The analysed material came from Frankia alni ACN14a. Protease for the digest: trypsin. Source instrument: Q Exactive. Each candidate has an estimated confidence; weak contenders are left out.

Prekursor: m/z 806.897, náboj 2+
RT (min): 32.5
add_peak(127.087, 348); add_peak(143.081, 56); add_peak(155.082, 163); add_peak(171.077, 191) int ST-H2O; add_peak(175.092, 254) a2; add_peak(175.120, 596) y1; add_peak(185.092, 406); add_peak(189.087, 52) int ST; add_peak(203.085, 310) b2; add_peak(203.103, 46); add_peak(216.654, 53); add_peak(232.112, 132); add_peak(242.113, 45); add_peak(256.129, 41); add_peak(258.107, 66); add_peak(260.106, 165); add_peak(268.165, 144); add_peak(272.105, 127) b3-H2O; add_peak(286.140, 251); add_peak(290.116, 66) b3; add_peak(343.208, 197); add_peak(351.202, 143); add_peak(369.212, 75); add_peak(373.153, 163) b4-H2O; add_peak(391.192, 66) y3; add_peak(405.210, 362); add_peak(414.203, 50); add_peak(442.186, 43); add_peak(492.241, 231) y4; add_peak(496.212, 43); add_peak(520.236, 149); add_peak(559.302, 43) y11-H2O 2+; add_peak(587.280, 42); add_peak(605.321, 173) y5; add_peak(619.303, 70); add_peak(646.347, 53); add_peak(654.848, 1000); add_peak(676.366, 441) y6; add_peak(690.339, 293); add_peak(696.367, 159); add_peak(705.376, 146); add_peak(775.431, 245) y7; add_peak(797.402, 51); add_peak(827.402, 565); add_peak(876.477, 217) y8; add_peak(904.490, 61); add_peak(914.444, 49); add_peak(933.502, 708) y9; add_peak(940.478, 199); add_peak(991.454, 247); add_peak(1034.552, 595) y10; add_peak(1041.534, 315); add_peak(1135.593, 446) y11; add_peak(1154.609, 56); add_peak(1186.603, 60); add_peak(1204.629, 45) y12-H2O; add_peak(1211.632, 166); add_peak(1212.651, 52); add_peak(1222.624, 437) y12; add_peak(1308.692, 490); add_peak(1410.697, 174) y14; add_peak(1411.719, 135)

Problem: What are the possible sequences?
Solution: AMSTSTTGTVALTTDR
Probability correct: 99%
Runners-up: -
Probably mixed in: TTTPGLTIHAVDTER, charge 2, m/z 806.42; its peaks: 203.10 = b2 | 405.21 = y3 | 520.24 = y4 | 619.30 = y5 | 690.34 = y6 | 827.40 = y7 | 940.48 = y8 | 1041.53 = y9 | 1154.61 = y10 | 1211.63 = y11 | 1308.69 = y12